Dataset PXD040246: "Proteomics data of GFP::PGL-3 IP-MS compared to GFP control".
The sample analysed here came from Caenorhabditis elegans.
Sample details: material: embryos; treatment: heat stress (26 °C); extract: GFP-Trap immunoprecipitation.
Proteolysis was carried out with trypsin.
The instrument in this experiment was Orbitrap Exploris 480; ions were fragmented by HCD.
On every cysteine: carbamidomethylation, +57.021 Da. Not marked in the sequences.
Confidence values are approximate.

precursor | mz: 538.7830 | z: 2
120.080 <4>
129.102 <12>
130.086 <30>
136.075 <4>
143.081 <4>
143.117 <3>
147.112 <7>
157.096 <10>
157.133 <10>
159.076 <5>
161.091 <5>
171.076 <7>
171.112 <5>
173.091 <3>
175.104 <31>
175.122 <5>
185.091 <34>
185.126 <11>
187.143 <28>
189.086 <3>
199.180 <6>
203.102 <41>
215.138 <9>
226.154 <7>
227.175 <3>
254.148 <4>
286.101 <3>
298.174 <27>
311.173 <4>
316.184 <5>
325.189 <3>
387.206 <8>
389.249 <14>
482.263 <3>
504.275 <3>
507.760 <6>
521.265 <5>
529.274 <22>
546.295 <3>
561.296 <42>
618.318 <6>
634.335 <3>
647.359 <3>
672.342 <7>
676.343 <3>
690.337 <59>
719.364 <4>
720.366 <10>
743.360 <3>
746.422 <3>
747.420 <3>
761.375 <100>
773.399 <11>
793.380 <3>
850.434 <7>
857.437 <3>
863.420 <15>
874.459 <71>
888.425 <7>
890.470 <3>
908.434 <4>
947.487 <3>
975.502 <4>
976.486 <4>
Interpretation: TTLAEGDTIR (high)
Mods: none
Molecular formula: C44H77N13O18
Precursor mass error: +0.5 ppm
Explained intensity: 64%
Bond coverage: 7 of 9
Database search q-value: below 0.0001
Source protein: Zinc finger protein-like 1 homolog (Y45G12B.2, Q9N4Y9)
Location: 58-67
Precursor neutral mass: 1075.551 Da
Residues the ladder does not order: T8-R10
Peaks accounted for:
* 157.13 = int(LA-CO)
* 175.10 = a2
* 185.09 = b2-H2O
* 185.13 = int(LA)
* 187.14 = int(TL-CO)
* 203.10 = b2
* 215.14 = int(TL)
* 298.17 = b3-H2O
* 316.18 = b3
* 389.25 = y3
* 504.28 = y4
* 561.30 = y5
* 690.34 = y6
* 743.36 = y7-H2O
* 761.38 = y7
* 857.44 = y8-NH3
* 874.46 = y8
* 975.50 = y9